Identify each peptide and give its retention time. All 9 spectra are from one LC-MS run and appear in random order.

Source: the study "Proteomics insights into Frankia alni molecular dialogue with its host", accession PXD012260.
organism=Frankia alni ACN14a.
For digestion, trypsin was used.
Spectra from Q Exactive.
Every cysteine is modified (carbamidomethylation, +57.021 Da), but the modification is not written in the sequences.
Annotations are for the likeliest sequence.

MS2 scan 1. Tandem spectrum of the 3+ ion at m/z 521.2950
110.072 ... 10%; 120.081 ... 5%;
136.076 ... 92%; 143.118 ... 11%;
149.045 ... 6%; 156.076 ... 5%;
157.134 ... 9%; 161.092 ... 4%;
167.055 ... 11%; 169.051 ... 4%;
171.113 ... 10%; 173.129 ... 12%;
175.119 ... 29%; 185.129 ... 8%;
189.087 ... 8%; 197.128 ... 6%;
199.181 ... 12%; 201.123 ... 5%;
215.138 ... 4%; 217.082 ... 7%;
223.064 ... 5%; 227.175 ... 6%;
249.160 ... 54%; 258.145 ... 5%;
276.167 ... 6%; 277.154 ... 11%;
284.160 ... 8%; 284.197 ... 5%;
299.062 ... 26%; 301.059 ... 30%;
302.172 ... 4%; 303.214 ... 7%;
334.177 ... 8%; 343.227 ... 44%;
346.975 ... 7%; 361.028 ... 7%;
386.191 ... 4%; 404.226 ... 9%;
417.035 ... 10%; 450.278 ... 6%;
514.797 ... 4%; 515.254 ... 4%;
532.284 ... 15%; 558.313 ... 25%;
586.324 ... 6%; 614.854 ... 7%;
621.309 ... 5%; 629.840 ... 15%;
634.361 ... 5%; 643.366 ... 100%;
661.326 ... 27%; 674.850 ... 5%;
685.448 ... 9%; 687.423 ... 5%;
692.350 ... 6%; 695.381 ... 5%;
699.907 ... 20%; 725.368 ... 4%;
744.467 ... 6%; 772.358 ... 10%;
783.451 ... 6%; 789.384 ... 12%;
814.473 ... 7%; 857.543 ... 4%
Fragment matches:
* 175.119 = y1
* 685.448 = y6
* 343.227 = y6 2+
* 450.278 = y8 2+
* 514.797 = y9 2+
* 558.313 = y10 2+
* 614.854 = y11 2+
* 643.366 = y12 2+
* 699.907 = y13 2+
* 277.154 = b2
* 334.177 = b3
* 783.451 = y7-NH3
* 634.361 = y12-H2O 2+
* 249.160 = a2
* 143.118 = LG-CO internal
* 157.134 = AL-CO internal
* 171.113 = LG internal
* 173.129 = LS-CO internal
* 185.129 = AL internal
* 189.087 = SE-CO internal
* 199.181 = LL-CO internal
* 201.123 = LS internal
* 217.082 = SE internal
* 227.175 = LL internal
* 258.145 = GLS internal
* 284.197 = LGL internal
* 136.076 = immonium Y
Candidate: YLGLSEVDGALLRR
Est. probability: 0.99
Elution time: 51.0 minutes

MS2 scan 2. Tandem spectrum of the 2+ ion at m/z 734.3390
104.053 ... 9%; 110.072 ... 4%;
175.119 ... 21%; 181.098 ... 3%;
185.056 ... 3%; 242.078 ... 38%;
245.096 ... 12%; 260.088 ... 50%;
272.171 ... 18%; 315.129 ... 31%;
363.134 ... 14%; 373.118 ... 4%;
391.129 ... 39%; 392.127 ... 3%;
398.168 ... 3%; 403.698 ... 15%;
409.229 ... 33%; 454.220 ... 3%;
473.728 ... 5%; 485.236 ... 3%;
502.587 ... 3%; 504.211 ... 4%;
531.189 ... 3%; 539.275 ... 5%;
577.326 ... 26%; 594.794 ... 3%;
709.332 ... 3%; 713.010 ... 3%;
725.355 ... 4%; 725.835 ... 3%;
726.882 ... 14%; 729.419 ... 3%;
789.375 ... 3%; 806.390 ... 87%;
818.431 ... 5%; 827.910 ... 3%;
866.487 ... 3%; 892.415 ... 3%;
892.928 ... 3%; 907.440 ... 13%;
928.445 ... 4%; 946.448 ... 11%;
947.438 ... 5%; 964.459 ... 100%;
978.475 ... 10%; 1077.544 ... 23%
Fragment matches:
* 175.119 = y1
* 272.171 = y2
* 409.229 = y3
* 709.332 = y6
* 806.390 = y7
* 403.698 = y7 2+
* 907.440 = y8
* 454.220 = y8 2+
* 964.459 = y9
* 1077.544 = y10
* 539.275 = y10 2+
* 260.088 = b3
* 391.129 = b4
* 504.211 = b5
* 789.375 = y7-NH3
* 946.448 = y9-H2O
* 947.438 = y9-NH3
* 473.728 = y9-H2O 2+
* 185.056 = b2-H2O
* 242.078 = b3-H2O
* 373.118 = b4-H2O
* 363.134 = a4
* 398.168 = PAND internal
* 104.053 = immonium M
* 110.072 = immonium H
Candidate: DSGMIGTPANDHPR
Est. probability: 0.99
Elution time: 21.6 minutes

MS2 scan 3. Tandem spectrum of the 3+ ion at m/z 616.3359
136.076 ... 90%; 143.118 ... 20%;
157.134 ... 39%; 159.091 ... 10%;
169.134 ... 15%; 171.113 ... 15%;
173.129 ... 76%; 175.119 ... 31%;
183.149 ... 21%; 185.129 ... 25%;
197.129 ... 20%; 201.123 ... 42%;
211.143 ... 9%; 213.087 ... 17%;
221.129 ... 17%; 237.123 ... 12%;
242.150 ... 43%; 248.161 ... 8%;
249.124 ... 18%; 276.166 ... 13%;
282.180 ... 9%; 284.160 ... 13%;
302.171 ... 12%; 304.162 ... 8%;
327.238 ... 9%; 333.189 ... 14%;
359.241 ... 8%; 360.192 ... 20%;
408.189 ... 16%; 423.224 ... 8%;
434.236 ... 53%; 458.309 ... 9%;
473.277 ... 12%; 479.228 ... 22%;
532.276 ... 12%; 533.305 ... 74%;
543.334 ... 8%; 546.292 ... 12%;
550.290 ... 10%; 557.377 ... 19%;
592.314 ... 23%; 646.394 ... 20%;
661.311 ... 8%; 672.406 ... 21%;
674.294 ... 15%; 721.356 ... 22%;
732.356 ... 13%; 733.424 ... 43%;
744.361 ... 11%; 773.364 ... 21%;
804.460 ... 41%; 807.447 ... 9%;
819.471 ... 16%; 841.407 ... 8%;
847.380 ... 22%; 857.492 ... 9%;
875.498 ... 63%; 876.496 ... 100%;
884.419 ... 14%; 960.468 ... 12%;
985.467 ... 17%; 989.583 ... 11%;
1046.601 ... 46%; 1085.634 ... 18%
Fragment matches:
* 175.119 = y1
* 333.189 = y3
* 434.236 = y4
* 533.305 = y5
* 646.394 = y6
* 733.424 = y7
* 804.460 = y8
* 875.498 = y9
* 1085.634 = y11
* 201.123 = b2
* 302.171 = b3
* 550.290 = b5
* 857.492 = y9-H2O
* 284.160 = b3-H2O
* 532.276 = b5-H2O
* 744.361 = b7-H2O
* 841.407 = b8-H2O
* 173.129 = a2
* 282.180 = PIA internal
* 423.224 = PDPI internal
Candidate: SLTFTPDPIAASLVTSAR
Est. probability: 0.99
Elution time: 56.6 minutes

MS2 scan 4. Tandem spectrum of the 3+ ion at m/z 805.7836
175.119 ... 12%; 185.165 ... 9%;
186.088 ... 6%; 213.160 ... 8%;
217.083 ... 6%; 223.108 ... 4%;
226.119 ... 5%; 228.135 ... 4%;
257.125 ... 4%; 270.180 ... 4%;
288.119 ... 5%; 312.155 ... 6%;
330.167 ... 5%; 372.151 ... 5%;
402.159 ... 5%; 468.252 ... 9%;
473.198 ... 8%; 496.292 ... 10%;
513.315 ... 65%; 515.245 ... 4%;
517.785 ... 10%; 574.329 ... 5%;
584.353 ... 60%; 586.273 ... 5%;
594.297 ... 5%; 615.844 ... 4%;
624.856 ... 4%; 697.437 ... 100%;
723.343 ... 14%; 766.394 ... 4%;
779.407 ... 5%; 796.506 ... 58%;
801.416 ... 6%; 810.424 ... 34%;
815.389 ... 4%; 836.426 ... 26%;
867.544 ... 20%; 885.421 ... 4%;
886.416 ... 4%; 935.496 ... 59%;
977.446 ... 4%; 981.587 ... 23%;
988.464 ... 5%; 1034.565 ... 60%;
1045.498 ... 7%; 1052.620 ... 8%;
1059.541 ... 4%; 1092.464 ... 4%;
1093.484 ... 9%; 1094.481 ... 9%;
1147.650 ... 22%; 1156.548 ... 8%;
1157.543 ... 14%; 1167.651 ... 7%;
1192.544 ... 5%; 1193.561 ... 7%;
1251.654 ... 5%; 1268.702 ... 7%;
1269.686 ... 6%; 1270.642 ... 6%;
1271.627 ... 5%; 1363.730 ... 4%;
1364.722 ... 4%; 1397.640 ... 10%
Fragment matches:
* 175.119 = y1
* 513.315 = y5
* 584.353 = y6
* 697.437 = y7
* 796.506 = y8
* 867.544 = y9
* 981.587 = y10
* 1052.620 = y11
* 1167.651 = y12
* 1268.702 = y13
* 228.135 = b3
* 594.297 = b7
* 723.343 = b8
* 836.426 = b9
* 935.496 = b10
* 468.252 = b10 2+
* 1034.565 = b11
* 517.785 = b11 2+
* 1147.650 = b12
* 574.329 = b12 2+
* 624.856 = b13 2+
* 1363.730 = b14
* 810.424 = b17 2+
* 496.292 = y5-NH3
* 615.844 = b13-H2O 2+
* 766.394 = b16-NH3 2+
* 801.416 = b17-H2O 2+
* 185.165 = IV-CO internal
* 186.088 = AN internal
* 213.160 = IV internal
* 217.083 = TD internal
* 226.119 = APG internal
* 257.125 = ANA internal
* 288.119 = TDA internal
* 312.155 = LTD-H2O internal
* 330.167 = LTD internal
* 372.151 = DANA internal
* 1364.722 = b14 13C
Candidate: GVAAASHEIVVLTDANAVLAPGALR
Est. probability: 0.99
Elution time: 54.5 minutes

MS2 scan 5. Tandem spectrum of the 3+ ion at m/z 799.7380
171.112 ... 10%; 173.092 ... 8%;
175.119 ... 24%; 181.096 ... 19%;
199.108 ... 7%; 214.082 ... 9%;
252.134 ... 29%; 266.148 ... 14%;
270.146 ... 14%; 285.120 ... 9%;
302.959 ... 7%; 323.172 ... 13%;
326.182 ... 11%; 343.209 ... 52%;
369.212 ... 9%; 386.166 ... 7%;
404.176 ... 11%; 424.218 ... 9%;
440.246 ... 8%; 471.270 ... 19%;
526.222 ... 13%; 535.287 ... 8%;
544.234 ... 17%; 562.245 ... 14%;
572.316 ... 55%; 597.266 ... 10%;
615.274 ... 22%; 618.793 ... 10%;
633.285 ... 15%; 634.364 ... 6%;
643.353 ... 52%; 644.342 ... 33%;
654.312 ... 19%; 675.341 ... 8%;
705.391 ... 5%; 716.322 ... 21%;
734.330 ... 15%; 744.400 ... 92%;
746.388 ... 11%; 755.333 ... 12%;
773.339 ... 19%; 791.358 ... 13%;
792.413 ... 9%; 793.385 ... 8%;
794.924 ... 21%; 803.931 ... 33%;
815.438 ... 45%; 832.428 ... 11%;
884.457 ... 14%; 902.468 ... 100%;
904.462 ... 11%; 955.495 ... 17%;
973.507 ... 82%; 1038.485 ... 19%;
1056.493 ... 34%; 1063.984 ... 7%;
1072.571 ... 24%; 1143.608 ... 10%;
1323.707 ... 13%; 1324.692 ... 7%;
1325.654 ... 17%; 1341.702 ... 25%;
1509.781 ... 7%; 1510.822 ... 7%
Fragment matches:
* 175.119 = y1
* 343.209 = y3
* 471.270 = y4
* 572.316 = y5
* 643.353 = y6
* 744.400 = y7
* 815.438 = y8
* 902.468 = y9
* 973.507 = y10
* 1072.571 = y11
* 1143.608 = y12
* 1341.702 = y14
* 1509.781 = y16
* 803.931 = y17 2+
* 832.428 = y18 2+
* 404.176 = b5
* 562.245 = b7
* 633.285 = b8
* 734.330 = b9
* 791.358 = b10
* 1056.493 = b13
* 326.182 = y3-NH3
* 884.457 = y9-H2O
* 955.495 = y10-H2O
* 1323.707 = y14-H2O
* 1324.692 = y14-NH3
* 746.388 = y16-H2O 2+
* 794.924 = y17-H2O 2+
* 214.082 = b3-H2O
* 285.120 = b4-H2O
* 386.166 = b5-H2O
* 544.234 = b7-H2O
* 615.274 = b8-H2O
* 716.322 = b9-H2O
* 773.339 = b10-H2O
* 1038.485 = b13-H2O
* 171.112 = AV internal
* 173.092 = AT internal
* 181.096 = PT-H2O internal
* 199.108 = PT internal
* 252.134 = GPP internal
* 266.148 = PPA internal
* 270.146 = APT internal
* 323.172 = GPPA internal
* 369.212 = PTAV internal
* 535.287 = PPAPTA internal
Candidate: SGSATSAATGPPAPTAVASATATQPAR
Est. probability: 0.99
Elution time: 33.8 minutes

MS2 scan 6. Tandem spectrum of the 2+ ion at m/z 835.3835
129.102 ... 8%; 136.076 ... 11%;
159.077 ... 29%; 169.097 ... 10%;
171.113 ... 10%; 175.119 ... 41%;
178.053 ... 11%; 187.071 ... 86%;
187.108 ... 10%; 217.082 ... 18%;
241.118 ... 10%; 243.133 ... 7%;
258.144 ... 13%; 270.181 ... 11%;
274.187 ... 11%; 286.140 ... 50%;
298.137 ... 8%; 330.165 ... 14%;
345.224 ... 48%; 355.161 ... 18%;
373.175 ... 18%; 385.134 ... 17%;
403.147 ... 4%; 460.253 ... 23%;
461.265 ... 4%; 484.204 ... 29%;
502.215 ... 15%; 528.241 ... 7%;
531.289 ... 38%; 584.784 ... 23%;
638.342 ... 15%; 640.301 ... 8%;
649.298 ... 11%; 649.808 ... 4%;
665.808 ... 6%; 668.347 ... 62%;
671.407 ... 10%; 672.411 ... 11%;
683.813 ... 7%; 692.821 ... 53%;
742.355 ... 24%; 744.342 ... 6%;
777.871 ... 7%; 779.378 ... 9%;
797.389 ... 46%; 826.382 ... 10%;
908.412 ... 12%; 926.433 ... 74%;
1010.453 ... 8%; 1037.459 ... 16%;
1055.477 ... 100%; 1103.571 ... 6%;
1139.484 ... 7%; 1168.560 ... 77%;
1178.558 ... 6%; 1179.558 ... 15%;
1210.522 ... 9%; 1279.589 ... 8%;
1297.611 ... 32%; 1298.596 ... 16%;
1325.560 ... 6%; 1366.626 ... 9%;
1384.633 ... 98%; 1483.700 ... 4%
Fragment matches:
* 175.119 = y1
* 274.187 = y2
* 345.224 = y3
* 460.253 = y4
* 531.289 = y5
* 668.347 = y6
* 797.389 = y7
* 926.433 = y8
* 1055.477 = y9
* 528.241 = y9 2+
* 1168.560 = y10
* 584.784 = y10 2+
* 1297.611 = y11
* 1384.633 = y12
* 692.821 = y12 2+
* 1483.700 = y13
* 742.355 = y13 2+
* 777.871 = y14 2+
* 187.071 = b2
* 286.140 = b3
* 373.175 = b4
* 502.215 = b5
* 744.342 = b7
* 1139.484 = b10
* 1210.522 = b11
* 1325.560 = b12
* 779.378 = y7-H2O
* 1037.459 = y9-H2O
* 1279.589 = y11-H2O
* 640.301 = y11-H2O 2+
* 1366.626 = y12-H2O
* 683.813 = y12-H2O 2+
* 355.161 = b4-H2O
* 484.204 = b5-H2O
* 159.077 = a2
* 258.144 = a3
* 826.382 = p-H2O 2+
* 169.097 = VS-H2O internal
* 171.113 = AV internal
* 187.108 = VS internal
* 217.082 = SE internal
* 243.133 = EL internal
* 330.165 = SEL internal
Candidate: DAVSELEEEHADAVR
Est. probability: 0.99
Elution time: 37.5 minutes

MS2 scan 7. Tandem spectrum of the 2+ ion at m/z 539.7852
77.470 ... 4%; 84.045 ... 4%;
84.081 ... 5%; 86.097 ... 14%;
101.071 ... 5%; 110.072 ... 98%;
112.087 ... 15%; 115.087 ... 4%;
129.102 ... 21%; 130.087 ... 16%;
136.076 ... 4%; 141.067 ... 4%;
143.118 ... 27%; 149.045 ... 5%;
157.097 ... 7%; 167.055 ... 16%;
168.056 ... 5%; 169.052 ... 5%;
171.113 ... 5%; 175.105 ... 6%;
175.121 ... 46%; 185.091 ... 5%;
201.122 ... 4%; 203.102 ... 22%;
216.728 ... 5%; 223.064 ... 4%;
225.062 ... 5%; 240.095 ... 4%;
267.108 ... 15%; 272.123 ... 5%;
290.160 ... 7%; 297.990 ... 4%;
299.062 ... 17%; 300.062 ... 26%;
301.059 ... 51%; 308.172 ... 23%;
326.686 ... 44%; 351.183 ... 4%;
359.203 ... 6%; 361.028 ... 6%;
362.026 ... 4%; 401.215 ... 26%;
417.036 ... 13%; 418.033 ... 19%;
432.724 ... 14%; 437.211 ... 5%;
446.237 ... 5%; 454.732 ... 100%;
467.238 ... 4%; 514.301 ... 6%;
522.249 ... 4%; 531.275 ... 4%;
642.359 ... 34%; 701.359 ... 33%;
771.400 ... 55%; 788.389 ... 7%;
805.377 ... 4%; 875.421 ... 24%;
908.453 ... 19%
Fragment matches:
* 175.121 = y1
* 401.215 = y3
* 514.301 = y4
* 642.359 = y5
* 771.400 = y6
* 908.453 = y7
* 454.732 = y7 2+
* 171.113 = b2
* 308.172 = b3
* 437.211 = b4
* 290.160 = b3-H2O
* 143.118 = a2
* 531.275 = p-NH3 2+
* 267.108 = HE internal
* 84.045 = immonium E-H2O
* 86.097 = immonium L/I
* 101.071 = immonium Q
* 110.072 = immonium H
* 112.087 = immonium R-NH3
Candidate: AVHEQLPER
Est. probability: 0.99
Elution time: 14.9 minutes

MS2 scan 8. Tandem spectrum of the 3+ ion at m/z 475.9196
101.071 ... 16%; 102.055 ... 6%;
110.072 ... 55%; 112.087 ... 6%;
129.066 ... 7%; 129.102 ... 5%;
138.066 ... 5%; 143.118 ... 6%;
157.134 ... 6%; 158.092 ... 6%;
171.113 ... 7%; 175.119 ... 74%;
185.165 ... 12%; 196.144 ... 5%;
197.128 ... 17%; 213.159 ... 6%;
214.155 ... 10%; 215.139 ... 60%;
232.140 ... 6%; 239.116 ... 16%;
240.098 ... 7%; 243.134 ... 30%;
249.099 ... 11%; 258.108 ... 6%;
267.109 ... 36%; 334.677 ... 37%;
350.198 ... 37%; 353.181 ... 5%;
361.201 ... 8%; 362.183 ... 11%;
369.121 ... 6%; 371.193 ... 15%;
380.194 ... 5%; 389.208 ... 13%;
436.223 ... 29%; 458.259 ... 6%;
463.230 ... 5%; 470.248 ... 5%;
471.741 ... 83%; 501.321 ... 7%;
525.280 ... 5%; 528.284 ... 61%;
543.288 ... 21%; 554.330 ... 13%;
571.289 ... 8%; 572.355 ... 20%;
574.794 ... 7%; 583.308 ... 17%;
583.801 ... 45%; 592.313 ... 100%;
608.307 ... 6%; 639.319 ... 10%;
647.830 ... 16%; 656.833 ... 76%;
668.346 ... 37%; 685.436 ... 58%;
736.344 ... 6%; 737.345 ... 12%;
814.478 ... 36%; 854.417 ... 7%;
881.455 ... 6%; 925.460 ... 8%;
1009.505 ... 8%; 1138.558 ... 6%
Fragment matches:
* 175.119 = y1
* 543.288 = y5
* 350.198 = y6 2+
* 436.223 = y8 2+
* 471.741 = y9 2+
* 528.284 = y10 2+
* 592.313 = y11 2+
* 656.833 = y12 2+
* 243.134 = b2
* 371.193 = b3
* 158.092 = y1-NH3
* 525.280 = y5-H2O
* 854.417 = y8-NH3
* 463.230 = y9-NH3 2+
* 583.308 = y11-H2O 2+
* 583.801 = y11-NH3 2+
* 647.830 = y12-H2O 2+
* 353.181 = b3-H2O
* 215.139 = a2
* 470.248 = p-NH3 3+
* 129.066 = AG internal
* 240.098 = EQ-H2O internal
* 258.108 = EQ internal
* 101.071 = immonium Q
* 102.055 = immonium E
* 112.087 = immonium R-NH3
Candidate: IEQIAGDRPGVDR
Est. probability: 0.99
Elution time: 21.6 minutes

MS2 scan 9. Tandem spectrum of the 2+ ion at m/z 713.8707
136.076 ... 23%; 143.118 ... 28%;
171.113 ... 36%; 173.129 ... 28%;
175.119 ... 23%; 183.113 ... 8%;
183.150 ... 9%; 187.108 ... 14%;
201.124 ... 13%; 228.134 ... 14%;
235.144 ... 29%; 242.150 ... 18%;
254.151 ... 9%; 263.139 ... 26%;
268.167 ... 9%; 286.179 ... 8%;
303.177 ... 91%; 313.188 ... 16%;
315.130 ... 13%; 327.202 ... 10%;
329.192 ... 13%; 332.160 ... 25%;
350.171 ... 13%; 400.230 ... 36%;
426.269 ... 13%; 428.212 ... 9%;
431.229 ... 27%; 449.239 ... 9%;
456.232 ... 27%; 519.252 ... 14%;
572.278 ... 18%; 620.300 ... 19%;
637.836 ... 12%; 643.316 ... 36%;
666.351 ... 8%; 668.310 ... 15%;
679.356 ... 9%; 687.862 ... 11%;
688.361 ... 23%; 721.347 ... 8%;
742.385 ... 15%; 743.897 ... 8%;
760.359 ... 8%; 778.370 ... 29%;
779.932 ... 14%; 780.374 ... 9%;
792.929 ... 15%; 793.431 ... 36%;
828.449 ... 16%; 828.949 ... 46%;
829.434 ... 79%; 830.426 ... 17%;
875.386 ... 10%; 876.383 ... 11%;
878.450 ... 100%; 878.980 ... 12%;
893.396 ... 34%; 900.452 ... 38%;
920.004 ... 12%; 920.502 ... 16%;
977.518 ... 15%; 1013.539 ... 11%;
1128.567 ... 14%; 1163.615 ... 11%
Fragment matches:
* 175.119 = y1
* 329.192 = y3
* 400.230 = y4
* 572.278 = y6
* 643.316 = y7
* 742.385 = y8
* 900.452 = y10
* 1013.539 = y11
* 1128.567 = y12
* 171.113 = b2
* 228.134 = b3
* 620.300 = y14-NH3 2+
* 143.118 = a2
* 315.130 = AGAD internal
Candidate: VAGADLASVAGDAPGR
Est. probability: 0.99
Elution time: 38.2 minutes